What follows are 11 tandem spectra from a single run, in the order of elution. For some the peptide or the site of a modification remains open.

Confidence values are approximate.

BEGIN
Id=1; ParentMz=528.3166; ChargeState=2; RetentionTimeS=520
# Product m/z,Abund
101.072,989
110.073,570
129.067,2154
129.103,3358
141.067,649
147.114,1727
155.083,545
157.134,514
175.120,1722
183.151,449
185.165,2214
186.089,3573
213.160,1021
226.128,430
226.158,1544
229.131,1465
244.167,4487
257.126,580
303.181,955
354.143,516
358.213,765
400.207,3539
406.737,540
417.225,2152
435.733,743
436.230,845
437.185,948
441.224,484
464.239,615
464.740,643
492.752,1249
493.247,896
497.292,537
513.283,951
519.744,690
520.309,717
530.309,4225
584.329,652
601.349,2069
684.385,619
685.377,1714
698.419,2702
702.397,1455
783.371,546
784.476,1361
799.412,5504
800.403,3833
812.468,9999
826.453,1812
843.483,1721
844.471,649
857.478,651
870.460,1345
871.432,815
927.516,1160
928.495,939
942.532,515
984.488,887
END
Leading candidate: LVLRSENPK [0.75]
Fragment assignments:
y1 147.114
y2 244.167
y3 358.213
y7 843.483
y8 942.532
b2 213.160
b6 698.419
b7 812.468
b7++ 406.737
y1-H2O 129.103
y2-H2O 226.158
y7-NH3 826.453
a2 185.165
a7 784.476

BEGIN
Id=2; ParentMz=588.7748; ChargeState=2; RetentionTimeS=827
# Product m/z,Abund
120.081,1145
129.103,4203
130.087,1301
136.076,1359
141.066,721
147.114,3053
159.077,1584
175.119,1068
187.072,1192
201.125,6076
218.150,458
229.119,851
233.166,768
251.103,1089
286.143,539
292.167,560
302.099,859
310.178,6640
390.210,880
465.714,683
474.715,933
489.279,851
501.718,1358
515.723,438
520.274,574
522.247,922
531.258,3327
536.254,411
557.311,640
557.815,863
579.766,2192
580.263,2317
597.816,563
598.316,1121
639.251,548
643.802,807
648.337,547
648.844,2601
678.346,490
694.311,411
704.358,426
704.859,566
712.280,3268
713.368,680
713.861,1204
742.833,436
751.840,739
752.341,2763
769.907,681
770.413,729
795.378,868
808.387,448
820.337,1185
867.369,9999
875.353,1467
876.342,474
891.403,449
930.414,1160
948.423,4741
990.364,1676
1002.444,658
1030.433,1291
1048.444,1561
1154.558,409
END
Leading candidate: unassigned

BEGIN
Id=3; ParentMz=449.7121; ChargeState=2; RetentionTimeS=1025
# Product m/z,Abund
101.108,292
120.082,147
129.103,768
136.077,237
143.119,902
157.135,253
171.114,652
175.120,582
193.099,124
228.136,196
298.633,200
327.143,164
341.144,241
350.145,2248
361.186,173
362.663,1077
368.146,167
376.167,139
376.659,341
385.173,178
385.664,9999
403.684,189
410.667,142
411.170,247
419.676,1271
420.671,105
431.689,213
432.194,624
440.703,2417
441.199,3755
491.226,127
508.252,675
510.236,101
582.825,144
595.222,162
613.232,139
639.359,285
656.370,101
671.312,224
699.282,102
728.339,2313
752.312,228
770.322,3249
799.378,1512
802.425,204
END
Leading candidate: unassigned
Several fragments fit a peptide of similar m/z: VAGYFGER/2 at m/z 449.73, with b2 171.114, y1 175.120, b3 228.136, y3 361.186, y4 508.252, y5 671.312, y6 728.339, y7 799.378

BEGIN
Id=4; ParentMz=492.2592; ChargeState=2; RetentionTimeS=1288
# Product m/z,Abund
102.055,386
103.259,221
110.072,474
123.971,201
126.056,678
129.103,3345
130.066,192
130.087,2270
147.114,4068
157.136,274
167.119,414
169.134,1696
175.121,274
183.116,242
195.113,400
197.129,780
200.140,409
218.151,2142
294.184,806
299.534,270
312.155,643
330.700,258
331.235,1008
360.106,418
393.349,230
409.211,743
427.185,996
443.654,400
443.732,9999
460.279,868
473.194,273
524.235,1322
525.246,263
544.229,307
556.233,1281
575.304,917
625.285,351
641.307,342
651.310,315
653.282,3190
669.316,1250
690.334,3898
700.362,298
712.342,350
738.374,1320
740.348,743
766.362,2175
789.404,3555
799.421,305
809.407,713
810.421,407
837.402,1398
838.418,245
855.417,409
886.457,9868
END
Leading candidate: unknown

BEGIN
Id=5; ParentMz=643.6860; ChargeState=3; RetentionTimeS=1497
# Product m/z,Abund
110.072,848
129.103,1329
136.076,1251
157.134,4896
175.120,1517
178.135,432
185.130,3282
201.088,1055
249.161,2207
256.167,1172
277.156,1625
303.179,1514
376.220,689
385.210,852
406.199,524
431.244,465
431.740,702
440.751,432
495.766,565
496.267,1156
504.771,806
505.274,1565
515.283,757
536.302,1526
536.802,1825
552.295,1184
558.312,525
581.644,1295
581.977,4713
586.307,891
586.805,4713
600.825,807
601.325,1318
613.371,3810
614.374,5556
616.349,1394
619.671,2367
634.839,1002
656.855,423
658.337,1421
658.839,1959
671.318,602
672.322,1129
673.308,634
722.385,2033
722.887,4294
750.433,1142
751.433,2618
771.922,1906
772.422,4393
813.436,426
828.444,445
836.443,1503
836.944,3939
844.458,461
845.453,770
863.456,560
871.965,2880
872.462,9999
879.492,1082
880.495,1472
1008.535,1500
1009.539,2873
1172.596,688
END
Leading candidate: not identified

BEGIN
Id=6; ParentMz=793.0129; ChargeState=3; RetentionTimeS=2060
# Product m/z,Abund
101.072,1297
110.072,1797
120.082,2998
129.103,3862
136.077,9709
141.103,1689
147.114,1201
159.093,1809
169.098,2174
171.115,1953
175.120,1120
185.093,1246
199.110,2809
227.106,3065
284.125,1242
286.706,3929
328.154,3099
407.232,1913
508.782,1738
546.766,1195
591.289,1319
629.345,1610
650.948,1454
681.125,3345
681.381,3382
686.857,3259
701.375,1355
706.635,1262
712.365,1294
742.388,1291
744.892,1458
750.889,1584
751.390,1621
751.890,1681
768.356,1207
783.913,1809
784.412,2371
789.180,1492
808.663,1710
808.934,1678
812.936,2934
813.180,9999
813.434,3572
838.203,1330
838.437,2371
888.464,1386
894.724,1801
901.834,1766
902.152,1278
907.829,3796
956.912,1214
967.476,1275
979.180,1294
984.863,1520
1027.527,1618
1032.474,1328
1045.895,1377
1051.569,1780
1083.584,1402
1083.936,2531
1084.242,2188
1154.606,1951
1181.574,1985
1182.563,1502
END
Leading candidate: unknown

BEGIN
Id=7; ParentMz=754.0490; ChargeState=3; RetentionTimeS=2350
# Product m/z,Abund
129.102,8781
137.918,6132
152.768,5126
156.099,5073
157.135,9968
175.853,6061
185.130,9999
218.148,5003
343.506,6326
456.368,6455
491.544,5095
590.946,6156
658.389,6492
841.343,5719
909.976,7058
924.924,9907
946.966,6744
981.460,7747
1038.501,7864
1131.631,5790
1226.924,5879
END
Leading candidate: unidentified

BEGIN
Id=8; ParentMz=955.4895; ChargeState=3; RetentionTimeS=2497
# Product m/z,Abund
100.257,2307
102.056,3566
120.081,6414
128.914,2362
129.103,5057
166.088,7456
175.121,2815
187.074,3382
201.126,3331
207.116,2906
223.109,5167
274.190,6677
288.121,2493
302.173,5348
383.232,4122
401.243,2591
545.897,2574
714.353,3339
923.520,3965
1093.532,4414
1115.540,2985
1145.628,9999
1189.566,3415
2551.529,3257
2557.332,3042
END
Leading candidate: SLTVNPDGSYVLDGEATPGLKADVLEGF [0.90]
Precursor mass error: +11.8 ppm
Matched intensity: 53%
Fragment assignments:
y1 166.088
y2 223.109
y11 1145.628
b2 201.126
b3 302.173
b4 401.243
b4-H2O 383.232
b11-H2O 1115.540
int. GE 187.074
imm. E 102.056
imm. F 120.081

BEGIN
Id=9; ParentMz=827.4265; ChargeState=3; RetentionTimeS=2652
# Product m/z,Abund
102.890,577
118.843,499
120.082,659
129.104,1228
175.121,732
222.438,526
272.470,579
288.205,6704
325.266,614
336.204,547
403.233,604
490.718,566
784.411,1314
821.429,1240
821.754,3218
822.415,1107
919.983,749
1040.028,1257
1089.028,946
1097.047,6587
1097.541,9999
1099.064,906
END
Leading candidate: no peptide assigned

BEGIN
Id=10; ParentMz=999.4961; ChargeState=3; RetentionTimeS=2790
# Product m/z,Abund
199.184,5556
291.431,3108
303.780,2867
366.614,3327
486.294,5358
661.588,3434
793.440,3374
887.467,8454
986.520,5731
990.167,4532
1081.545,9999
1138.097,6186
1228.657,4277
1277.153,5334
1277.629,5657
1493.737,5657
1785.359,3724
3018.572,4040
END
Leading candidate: unidentified

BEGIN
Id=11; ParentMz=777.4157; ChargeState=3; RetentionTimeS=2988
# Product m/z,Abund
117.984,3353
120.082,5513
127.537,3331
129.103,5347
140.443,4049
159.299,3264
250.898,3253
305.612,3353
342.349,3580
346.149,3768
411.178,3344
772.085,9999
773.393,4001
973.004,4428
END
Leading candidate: no confident match

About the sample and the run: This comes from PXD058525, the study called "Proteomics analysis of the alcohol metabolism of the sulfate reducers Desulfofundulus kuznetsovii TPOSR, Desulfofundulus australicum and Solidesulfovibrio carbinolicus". Label-free proteomics of sulfate-reducing bacteria grown on different alcohols as electron donors, with lactate as a non-alcohol control, to identify the alcohol dehydrogenases and aldehyde oxidoreductases used. Desulfofundulus kuznetsovii TPOSR was grown on methanol, ethanol, propanediols, butanol, pentanol and heptanol, with and without cobalt and vitamin B12. Desulfofundulus australicum and Solidesulfovibrio carbinolicus were grown on methanol, ethanol and lactate, in biological triplicates. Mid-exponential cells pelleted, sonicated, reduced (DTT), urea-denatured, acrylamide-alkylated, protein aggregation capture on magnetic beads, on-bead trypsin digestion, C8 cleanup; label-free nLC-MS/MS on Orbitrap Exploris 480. Recorded for this sample: material: cells; genotype: wild type; treatment: electron donor: ethanol; dose: 20 mM; medium: sulfate basal medium with cobalt and vitamin B12; time: mid-exponential phase. The proteins were cleaved with trypsin. Fragmentation was carried out by HCD, with Orbitrap Exploris 480 as the instrument.